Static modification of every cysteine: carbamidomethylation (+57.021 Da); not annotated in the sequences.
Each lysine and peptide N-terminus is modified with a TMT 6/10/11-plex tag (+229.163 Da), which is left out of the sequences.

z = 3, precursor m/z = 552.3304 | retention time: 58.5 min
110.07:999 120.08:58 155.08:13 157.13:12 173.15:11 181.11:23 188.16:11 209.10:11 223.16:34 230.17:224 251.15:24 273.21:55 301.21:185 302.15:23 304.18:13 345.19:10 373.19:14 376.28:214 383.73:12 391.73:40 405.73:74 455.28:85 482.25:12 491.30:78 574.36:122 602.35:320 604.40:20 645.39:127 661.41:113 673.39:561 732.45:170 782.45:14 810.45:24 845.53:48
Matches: {"APGFAHLAGLDK": "99%"}
Elemental formula: C71[13C]8H125N17[15N]2O19; Matched intensity: 96%; Bond coverage: 9 of 11; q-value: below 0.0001; From protein: NADH dehydrogenase [ubiquinone] iron-sulfur protein 2, mitochondrial (Ndufs2, Q91WD5); Residues: 426-437; Species: Mus musculus; Stretches of unproven order: P2-G3, G9-L10
Ions assigned: {"376.28": "y(1)+", "491.30": "y(2)+", "661.41": "y(4)+", "732.45": "y(5)+", "845.53": "y(6)+", "301.21": "b(1)+", "455.28": "b(3)+", "602.35": "b(4)+", "673.39": "b(5)+", "810.45": "b(6)+", "405.73": "b(6)++", "273.21": "a(1)+", "574.36": "a(4)+", "645.39": "a(5)+", "782.45": "a(6)+", "155.08": "int(PG)", "181.11": "int(AH-CO)", "209.10": "int(AH)", "223.16": "int(HL-CO)", "251.15": "int(HL)", "302.15": "int(PGF)", "373.19": "int(PGFA)", "110.07": "immonium H", "120.08": "immonium F", "230.17": "whole tag"}

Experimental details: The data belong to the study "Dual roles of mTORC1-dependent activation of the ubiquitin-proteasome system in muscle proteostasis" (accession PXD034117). The analysed material came from Mus musculus. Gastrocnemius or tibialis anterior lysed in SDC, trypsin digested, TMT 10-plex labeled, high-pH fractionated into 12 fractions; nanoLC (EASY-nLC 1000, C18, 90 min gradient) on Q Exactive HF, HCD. Experimental condition: material: skeletal muscle. The proteins were cleaved with trypsin. Instrument of acquisition: Q Exactive HF.